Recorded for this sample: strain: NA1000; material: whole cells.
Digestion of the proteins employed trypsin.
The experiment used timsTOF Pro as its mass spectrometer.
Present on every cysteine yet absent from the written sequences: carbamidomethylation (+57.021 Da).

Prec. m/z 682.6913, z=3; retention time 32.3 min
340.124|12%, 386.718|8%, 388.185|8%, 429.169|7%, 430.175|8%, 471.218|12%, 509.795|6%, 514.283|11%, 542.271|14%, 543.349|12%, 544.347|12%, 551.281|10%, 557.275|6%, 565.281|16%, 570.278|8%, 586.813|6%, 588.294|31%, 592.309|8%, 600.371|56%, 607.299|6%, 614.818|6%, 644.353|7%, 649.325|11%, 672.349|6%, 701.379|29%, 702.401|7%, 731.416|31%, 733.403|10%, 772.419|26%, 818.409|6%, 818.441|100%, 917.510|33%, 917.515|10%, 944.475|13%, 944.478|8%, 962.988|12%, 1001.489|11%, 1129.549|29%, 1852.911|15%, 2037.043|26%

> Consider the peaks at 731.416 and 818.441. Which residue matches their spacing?
A difference of 87.025 is observed; it matches serine (S), residue mass 87.032.

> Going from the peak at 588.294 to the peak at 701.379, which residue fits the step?
The two peaks differ by 113.085; this matches leucine or isoleucine (L/I), residue mass 113.084.

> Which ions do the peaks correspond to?
543.349 y5 | 600.371 y6 | 731.416 y7 | 818.441 y8 | 917.510 y9 | 388.185 b4 | 588.294 b6 | 701.379 b7 | 772.419 b8 | 386.718 b8²⁺ | 944.475 b10 | 1001.489 b11 | 1129.549 b12 | 565.281 b12²⁺ | 614.818 b13²⁺ | 514.283 y10-H2O²⁺ | 471.218 b5-H2O | 570.278 b6-H2O | 649.325 b14-H2O²⁺

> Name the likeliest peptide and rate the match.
{"KN(deam)GSTVIAGDGQVSMGPTVVK": "95%"}

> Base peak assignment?
m/z 818.441 is assigned as y8, that is, the last 8 residues (SMGPTVVK), charge 1+.

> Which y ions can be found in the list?
y5, y6, y7, y8 and y9.